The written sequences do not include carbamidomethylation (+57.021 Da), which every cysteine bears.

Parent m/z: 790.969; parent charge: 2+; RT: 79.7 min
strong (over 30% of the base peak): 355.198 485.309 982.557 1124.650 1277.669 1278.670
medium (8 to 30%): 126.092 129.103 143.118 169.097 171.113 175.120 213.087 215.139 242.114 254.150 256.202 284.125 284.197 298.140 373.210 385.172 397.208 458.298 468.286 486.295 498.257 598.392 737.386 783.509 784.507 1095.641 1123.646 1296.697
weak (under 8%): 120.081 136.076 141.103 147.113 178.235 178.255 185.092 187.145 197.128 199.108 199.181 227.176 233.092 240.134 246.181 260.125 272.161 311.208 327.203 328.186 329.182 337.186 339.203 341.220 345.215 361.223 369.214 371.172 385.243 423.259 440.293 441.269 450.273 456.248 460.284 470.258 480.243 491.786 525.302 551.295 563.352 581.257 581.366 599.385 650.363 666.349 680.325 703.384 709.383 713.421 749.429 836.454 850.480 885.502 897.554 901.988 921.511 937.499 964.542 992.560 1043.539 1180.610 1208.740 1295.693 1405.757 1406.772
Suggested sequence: LTGTIIPTADLPAAVK, probability 0.99
Modifications: none; Cleavages seen: 11 of 15; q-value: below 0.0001; Stretches of unproven order: L1-T2, T8-A9, P12-A14
Assignments:
982.557	y10
485.309	y5
355.198	b4-18
468.286	b5-18
1095.641	y11
373.210	b4
598.392	y6
254.150	b3-18
486.295	b5
397.208	int. ADLP
215.139	b2
385.172	int. PTAD
458.298	a5
129.103	y1-18
498.257	int. PTADL
242.114	int. TGT-18
581.366	b6-18
339.203	int. PAAV
240.134	int. PAA
187.145	a2
491.786	y10(2+)
713.421	y7
345.215	a4
885.502	y9
1208.740	y12
147.113	y1
964.542	y10-18
272.161	b3
260.125	int. TGT
385.243	int. GTII
197.128	b2-18
599.385	b6
246.181	y2
Looks chimeric with: VAIPDAPAEVKPGMAATVVFQTR [z=3] - b2 171.113, y1 175.120, b3 284.197, y4 551.295, y5 650.363, y6 749.429, y7 850.480, y8 921.511, y9 992.560, y11 1180.610, y12 1277.669, y13 1405.757

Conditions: Sample origin: Moorella thermoacetica ATCC 39073. Experimental condition: strain: ATCC 39073. Proteins were proteolysed with trypsin. The mass spectrometer used was Orbitrap Fusion Lumos, with HCD as the fragmentation method.